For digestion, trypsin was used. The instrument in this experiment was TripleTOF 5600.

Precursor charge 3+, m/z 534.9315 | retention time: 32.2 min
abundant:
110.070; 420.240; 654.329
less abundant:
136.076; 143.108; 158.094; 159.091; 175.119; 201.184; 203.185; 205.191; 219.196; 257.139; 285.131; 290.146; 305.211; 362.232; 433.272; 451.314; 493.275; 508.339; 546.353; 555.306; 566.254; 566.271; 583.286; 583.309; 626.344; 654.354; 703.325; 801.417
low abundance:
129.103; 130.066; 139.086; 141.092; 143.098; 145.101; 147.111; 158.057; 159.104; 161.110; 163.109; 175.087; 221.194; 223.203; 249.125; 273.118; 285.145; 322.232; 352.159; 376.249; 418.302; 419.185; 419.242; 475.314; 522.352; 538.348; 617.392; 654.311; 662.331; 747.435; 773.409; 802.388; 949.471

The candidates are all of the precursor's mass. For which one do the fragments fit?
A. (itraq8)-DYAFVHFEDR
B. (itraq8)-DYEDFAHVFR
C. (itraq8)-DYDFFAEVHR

A. Compare the matched b and y ions: 12 for A, 3 for B and 3 for C.

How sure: 0.99
Assigned peaks:
420.240	b1
110.070	imm. H
654.329	b3
583.309	b2
136.076	imm. Y
175.119	y1
566.254	y4
703.325	y5
555.306	a2
305.211	intact tag
801.417	b4
583.286	y9-H2O^2+
290.146	y2
626.344	a3
158.094	y1-NH3
802.388	y6
949.471	y7
352.159	y5^2+
273.118	y2-NH3
419.185	y3